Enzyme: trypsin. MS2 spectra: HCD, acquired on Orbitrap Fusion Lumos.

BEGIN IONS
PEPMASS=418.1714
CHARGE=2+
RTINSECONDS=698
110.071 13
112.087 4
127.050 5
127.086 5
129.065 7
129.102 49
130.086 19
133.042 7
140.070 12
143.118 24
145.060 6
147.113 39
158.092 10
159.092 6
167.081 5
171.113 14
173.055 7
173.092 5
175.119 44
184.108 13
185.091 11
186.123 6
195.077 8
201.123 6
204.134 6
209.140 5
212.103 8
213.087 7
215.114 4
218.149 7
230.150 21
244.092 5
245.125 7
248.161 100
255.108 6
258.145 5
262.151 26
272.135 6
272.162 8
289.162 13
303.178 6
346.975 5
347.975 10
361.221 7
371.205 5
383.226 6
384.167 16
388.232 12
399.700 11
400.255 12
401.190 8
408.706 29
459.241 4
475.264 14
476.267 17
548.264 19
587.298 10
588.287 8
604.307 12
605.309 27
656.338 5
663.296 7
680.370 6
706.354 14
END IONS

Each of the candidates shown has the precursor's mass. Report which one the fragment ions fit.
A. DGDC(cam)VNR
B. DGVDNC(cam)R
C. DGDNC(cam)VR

Choice A (DGDC(cam)VNR). b and y ions matched to peaks: 6 for A, 3 for B and 4 for C.

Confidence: high, 99%
Peak labels: imm(R-NH3) = 112.087; imm(C(cam)) = 133.042; a(2) = 145.060; y(1)-NH3 = 158.092; b(2) = 173.055; y(1) = 175.119; y(2)-NH3 = 272.135; y(2) = 289.162; y(3)-NH3 = 371.205; y(3) = 388.232; y(4) = 548.264; y(5) = 663.296